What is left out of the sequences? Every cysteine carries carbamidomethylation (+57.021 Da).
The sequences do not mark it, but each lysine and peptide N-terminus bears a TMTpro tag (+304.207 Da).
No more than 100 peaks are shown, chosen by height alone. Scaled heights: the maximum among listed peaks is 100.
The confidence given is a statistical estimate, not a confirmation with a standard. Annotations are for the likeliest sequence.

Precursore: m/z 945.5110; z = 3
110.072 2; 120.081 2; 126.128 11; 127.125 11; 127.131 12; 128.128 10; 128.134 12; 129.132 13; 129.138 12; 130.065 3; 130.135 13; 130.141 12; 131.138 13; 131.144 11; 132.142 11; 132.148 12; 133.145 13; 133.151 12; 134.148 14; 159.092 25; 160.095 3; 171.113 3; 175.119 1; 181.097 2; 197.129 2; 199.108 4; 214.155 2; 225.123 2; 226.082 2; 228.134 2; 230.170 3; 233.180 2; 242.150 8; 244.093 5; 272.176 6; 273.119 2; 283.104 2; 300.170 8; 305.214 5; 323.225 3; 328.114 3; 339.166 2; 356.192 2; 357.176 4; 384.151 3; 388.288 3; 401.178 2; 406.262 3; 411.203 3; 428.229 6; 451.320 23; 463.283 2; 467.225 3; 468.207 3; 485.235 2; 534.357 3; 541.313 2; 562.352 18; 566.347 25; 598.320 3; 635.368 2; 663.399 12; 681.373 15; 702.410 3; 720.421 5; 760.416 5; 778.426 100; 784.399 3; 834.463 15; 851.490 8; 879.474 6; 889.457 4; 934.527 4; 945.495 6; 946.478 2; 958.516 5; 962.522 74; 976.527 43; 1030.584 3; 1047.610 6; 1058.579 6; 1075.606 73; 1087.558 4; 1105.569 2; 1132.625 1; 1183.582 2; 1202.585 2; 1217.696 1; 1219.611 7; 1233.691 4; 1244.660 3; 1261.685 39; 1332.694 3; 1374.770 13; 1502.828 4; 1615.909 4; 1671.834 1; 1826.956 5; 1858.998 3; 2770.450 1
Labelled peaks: 451.320: y1, 566.347: y2, 681.373: y3, 778.426: y4, 879.474: y5, 976.527: y6, 1105.569: y7, 1219.611: y8, 1332.694: y9, 406.262: b1, 463.283: b2, 562.352: b3, 663.399: b4, 720.421: b5, 834.463: b6, 962.522: b7, 1075.606: b8, 1261.685: b9, 1374.770: b10, 1502.828: b11, 1615.909: b12, 1858.998: b14, 760.416: y4-H2O, 958.516: y6-H2O, 1087.558: y7-H2O, 1202.585: y8-NH3, 702.410: b5-H2O, 1058.579: b8-NH3, 1244.660: b9-NH3, 534.357: a3, 934.527: a7, 1047.610: a8, 1233.691: a9, 171.113: internal-PT-CO, 181.097: internal-PT-H2O, 199.108: internal-PT, 214.155: internal-QI-CO, 226.082: internal-NE-H2O, 228.134: internal-IN, 242.150: internal-QI, 244.093: internal-NE, 272.176: internal-IW-CO, 273.119: internal-TGN, 300.170: internal-IW, 328.114: internal-PN(+0.98)D, 339.166: internal-INE-H2O, 356.192: internal-NQI, 357.176: internal-INE, 401.178: internal-TGNQ, 428.229: internal-QIW, 485.235: internal-QINE, 541.313: internal-QIWL, 159.092: imm. W, 305.214: intact tag, 126.128: reporter, 127.125: reporter, 127.131: reporter, 128.128: reporter, 128.134: reporter, 129.132: reporter, 129.138: reporter, 130.135: reporter, 130.141: reporter, 131.138: reporter, 131.144: reporter, 132.142: reporter, 132.148: reporter, 133.145: reporter, 133.151: reporter, 134.148: reporter, 160.095: imm. W 13C
Candidate: TGVTGNQIWLQINEPTPN(+0.98)DK
Confidence: 99%
Not ruled out: none
Calculated monoisotopic mass: 2833.5107 Da
Intensity explained: 91%
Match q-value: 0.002
Source protein: Myomesin-1 (LOC103059929, A0A9F2WCQ1)
Location: 109-128
Organism: Python bivittatus
Order not shown by the fragments: none

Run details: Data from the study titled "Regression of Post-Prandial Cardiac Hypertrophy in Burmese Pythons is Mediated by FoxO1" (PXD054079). The sample under study is from Python bivittatus. Experimental condition: material: heart ventricle tissue; mixed: pooled feeding timepoints (TMT multiplex). Proteins were digested with trypsin. The instrument was Q Exactive HF-X. The peak lists were processed by MaxQuant, which moves fragments of known charge to their 1+ m/z.